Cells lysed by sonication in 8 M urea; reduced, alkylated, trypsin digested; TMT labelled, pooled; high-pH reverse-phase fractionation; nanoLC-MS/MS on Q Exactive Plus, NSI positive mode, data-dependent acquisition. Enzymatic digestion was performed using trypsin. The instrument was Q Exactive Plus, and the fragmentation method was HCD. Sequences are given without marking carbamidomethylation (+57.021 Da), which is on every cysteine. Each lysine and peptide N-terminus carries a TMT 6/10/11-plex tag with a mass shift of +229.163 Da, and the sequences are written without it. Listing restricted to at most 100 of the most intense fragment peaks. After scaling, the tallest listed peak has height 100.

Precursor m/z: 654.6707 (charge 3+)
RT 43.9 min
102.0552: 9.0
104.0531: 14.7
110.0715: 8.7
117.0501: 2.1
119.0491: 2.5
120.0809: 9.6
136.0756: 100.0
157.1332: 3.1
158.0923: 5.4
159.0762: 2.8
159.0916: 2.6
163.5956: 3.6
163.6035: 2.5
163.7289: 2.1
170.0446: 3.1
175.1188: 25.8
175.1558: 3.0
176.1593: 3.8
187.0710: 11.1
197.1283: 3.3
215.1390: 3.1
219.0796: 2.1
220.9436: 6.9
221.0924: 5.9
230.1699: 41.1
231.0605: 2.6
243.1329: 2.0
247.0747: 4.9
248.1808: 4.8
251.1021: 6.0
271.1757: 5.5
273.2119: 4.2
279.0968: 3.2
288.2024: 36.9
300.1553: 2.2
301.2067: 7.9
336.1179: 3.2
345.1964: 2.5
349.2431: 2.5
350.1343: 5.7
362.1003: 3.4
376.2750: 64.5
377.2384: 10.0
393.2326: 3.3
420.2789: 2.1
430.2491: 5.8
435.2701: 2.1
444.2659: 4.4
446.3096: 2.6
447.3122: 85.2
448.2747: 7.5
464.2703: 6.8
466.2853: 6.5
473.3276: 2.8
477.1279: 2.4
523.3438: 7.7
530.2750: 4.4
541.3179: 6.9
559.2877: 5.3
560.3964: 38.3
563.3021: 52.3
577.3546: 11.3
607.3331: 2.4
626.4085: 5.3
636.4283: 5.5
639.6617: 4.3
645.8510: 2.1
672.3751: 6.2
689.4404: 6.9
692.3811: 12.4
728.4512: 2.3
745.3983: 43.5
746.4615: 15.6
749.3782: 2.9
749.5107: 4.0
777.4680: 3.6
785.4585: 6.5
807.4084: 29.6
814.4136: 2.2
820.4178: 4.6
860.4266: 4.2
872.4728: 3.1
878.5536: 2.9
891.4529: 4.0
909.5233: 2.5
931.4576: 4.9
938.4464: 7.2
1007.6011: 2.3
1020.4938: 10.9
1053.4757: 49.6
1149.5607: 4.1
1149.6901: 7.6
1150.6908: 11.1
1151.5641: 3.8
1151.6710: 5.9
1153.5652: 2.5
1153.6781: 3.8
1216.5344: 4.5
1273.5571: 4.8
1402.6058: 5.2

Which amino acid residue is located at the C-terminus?
Lysine, i.e. K.

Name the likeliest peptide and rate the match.
YALDDMDYGELAK
ID confidence: very strong

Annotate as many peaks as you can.
102.0552 immonium E, 104.0531 immonium M, 136.0756 immonium Y, 159.0762 internal GE-28, 187.0710 internal GE, 215.1390 internal EL-28, 219.0796 internal DM-28, 221.0924 internal YG, 230.1699 cleaved tag, 231.0605 internal DD, 243.1329 internal EL, 247.0747 internal DM, 251.1021 internal DY-28, 279.0968 internal DY, 300.1553 internal ALD, 336.1179 internal DYG, 350.1343 internal YGE, 362.1003 internal DDM, 376.2750 y(1), 393.2326 b(1), 447.3122 y(2), 464.2703 b(2), 477.1279 internal DDMD, 560.3964 y(3), 577.3546 b(3), 689.4404 y(4), 692.3811 b(4), 728.4512 y(5)-18, 746.4615 y(5), 807.4084 b(5), 909.5233 y(6), 938.4464 b(6), 1053.4757 b(7), 1216.5344 b(8), 1273.5571 b(9), 1402.6058 b(10)

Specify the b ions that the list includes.
b1, b2, b3, b4, b5, b6, b7, b8, b9 and b10.